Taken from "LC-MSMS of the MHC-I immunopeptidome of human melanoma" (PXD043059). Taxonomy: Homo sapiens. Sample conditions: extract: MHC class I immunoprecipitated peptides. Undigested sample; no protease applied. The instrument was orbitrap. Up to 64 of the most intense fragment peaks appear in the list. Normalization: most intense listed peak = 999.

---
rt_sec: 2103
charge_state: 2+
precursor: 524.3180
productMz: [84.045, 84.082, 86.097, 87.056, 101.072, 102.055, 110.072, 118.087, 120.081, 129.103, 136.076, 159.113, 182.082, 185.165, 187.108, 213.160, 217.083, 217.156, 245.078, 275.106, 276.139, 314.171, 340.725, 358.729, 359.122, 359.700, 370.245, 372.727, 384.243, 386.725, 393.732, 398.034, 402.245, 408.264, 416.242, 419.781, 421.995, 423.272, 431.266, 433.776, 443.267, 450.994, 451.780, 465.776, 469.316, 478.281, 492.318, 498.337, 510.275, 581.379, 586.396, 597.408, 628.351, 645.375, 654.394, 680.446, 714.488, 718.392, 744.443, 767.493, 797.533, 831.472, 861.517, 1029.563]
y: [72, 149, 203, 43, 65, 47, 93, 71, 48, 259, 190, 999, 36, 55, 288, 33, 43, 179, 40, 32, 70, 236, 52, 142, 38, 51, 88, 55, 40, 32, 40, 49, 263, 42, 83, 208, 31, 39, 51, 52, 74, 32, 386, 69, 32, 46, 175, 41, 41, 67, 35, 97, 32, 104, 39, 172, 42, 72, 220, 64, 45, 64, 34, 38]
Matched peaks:
y1	118.087
y2	217.156
y5	586.396
y6	714.488
y7	861.517
y7^2	431.266
b2	187.108
b6	718.392
b6^2	359.700
b7	831.472
b7^2	416.242
b8^2	465.776
b6-64	654.394
a2	159.113
prec-64^2	492.318
int(KQI)	370.245
int(KQIV)	469.316
int(KKQI)	498.337
imm Q-17	84.045
imm K-17	84.082
imm L/I	86.097
imm Q	101.072
Putative IDs:
1. SVM(+15.99)KKQIVV	very high
Modified residues: oxidation on M3
Molecular formula: C46H86N12O13S
Mass error: +5.4 ppm
Matched intensity: 44%
Backbone bonds with an ion: 6 of 8
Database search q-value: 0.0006
Protein: Protein GREB1 (GREB1, Q4ZG55)
Taxon: Homo sapiens
Observed mass: 1046.621 Da
Order not shown by the fragments: S1-V2, K5-Q6